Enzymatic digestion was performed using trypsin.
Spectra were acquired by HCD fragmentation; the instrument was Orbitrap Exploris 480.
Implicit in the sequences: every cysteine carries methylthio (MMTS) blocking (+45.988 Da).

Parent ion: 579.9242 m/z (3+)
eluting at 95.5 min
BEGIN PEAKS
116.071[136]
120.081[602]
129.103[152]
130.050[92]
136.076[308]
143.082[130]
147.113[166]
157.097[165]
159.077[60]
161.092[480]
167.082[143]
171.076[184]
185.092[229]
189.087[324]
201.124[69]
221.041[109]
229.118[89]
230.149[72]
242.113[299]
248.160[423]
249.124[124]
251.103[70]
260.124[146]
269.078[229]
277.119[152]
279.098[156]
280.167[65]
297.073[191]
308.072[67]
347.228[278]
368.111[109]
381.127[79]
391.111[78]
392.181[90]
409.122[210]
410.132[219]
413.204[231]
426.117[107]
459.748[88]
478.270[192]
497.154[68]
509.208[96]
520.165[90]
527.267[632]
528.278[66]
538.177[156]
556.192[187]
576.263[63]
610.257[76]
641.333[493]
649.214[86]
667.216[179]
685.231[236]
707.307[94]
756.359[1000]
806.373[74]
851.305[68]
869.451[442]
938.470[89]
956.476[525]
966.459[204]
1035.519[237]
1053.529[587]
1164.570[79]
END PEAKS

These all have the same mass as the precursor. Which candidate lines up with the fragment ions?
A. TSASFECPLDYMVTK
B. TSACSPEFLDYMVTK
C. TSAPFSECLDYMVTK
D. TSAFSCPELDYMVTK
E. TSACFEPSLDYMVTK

Candidate E. How many b and y ions match? 9 for A, 10 for B, 9 for C, 9 for D and 15 for E.

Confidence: 0.99
Annotation: y(1) (147.113); y(2) (248.160); y(3) (347.228); y(4) (478.270); y(5) (641.333); y(6) (756.359); y(7) (869.451); y(8) (956.476); y(9) (1053.529); y(9)²⁺ (527.267); b(2) (189.087); b(3) (260.124); b(4) (409.122); b(5) (556.192); b(6) (685.231); y(1)-H2O (129.103); y(2)-H2O (230.149); y(2)-NH3²⁺ (116.071); y(8)-H2O (938.470); y(9)-H2O (1035.519); y(10)-H2O (1164.570); b(2)-H2O (171.076); b(3)-H2O (242.113); b(4)-H2O (391.111); b(5)-H2O (538.177); b(6)-H2O (667.216); b(8)-H2O (851.305); a(2) (161.092); a(4) (381.127); internal PS-CO (157.097); internal SA (159.077); internal PS-H2O (167.082); internal PS (185.092); internal SL (201.124); internal AC (221.041); internal LD (229.118); internal FE-CO (249.124); internal DY-CO (251.103); internal CF-CO (269.078); internal FE (277.119); internal DY (279.098); internal CF (297.073); internal SAC (308.072); internal ACF (368.111); internal LDY (392.181); internal PSLD (413.204); internal CFE (426.117); internal ACFE (497.154); internal DYMV (509.208); internal PSLDY (576.263); internal PSLDYM (707.307); F immonium (120.081); Y immonium (136.076)